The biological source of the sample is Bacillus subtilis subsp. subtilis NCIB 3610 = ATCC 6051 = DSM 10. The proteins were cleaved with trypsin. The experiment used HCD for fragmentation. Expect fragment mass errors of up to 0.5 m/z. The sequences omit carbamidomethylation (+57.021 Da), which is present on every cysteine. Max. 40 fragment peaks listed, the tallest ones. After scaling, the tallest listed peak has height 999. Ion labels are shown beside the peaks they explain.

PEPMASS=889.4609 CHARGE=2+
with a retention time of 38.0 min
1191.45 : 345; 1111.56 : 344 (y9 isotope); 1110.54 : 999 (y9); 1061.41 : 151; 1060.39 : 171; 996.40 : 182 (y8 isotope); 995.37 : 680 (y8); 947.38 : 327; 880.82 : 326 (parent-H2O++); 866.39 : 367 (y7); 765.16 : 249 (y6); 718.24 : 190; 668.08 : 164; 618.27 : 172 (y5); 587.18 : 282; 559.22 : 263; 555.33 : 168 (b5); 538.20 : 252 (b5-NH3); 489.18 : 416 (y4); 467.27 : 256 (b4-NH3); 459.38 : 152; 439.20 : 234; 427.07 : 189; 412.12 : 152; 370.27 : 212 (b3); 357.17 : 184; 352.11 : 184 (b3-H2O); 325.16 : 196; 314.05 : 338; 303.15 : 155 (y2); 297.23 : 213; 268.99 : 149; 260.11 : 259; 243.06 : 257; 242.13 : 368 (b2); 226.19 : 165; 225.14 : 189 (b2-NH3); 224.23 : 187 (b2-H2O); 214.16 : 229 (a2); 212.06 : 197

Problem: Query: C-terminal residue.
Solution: Arginine, symbol R.

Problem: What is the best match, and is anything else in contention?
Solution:
* KIQNALDETFESVQR (confidence 0.99)